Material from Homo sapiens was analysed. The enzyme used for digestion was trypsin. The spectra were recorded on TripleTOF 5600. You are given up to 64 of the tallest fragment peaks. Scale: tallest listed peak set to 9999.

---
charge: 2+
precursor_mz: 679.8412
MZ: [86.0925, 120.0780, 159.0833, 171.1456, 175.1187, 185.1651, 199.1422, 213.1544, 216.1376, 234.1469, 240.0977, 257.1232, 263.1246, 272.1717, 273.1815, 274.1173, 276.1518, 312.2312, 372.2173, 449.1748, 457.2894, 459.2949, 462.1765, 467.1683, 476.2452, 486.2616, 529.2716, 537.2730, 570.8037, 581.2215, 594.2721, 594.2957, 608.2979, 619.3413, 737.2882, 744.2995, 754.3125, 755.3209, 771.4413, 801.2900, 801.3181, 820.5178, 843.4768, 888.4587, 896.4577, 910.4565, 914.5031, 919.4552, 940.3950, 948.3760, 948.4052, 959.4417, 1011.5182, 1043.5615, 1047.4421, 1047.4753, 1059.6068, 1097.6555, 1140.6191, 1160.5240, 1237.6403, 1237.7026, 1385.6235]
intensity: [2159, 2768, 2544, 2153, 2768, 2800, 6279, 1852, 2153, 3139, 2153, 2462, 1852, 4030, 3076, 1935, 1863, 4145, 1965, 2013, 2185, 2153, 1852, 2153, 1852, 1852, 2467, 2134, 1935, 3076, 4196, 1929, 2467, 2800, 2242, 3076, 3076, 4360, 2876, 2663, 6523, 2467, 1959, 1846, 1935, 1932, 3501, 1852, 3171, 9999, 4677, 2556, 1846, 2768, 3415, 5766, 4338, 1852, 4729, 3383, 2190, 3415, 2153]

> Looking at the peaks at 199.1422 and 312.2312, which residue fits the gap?
A gap of 113.0890 fits leucine or isoleucine (L/I), residue mass 113.0841.

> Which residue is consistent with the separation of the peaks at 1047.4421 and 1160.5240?
A gap of 113.0819 fits leucine or isoleucine (L/I), residue mass 113.0841.

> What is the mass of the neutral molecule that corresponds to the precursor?
It is 1357.668 Da, since (m/z − 1.00728) × 2 gives that value.

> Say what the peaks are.
immonium F	120.08
b2	199.14
b3	312.23
int(VLVF)	459.29
y3	467.17
y4	581.22
y6	801.29
y7	948.38
y8	1047.44
y9	1160.52

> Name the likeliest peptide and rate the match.
VVLVFGYNC(+57.02)C(+57.02)K
Chance of being right: 0.99

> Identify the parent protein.
F-box only protein 22 (FBXO22, Q8NEZ5), residues 219 to 229.